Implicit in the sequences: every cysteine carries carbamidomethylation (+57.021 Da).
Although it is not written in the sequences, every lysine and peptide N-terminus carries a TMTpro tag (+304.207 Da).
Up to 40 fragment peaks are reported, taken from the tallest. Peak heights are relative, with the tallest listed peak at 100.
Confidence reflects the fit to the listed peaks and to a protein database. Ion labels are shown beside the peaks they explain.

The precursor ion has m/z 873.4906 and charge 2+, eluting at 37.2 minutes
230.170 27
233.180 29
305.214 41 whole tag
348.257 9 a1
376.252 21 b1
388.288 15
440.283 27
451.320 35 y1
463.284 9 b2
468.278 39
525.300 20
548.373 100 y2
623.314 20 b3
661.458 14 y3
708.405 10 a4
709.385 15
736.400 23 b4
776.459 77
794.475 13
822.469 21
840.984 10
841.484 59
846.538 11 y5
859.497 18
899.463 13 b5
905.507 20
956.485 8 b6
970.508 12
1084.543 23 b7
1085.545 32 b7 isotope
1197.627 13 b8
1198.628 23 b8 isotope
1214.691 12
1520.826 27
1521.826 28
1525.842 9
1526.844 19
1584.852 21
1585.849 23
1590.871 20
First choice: ASCLYGQLPK with an M+1 precursor 85%; alternatively other 15%
Mods: only the fixed ones
Theoretical neutral mass: 1743.9839 Da
Explained intensity: 42%
Backbone bonds with an ion: 9 of 9
Protein match: Glutathione S-transferase P (GSTP1, P09211)
Protein's organism: Homo sapiens

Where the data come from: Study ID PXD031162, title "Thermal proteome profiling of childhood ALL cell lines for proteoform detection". Sample species: Homo sapiens. Experimental condition: material: cells; health: childhood B cell precursor acute lymphoblastic leukemia; extract: soluble protein after heat treatment; fraction: 56. The digest was prepared with trypsin. MS2 spectra: HCD, acquired on Q Exactive HF.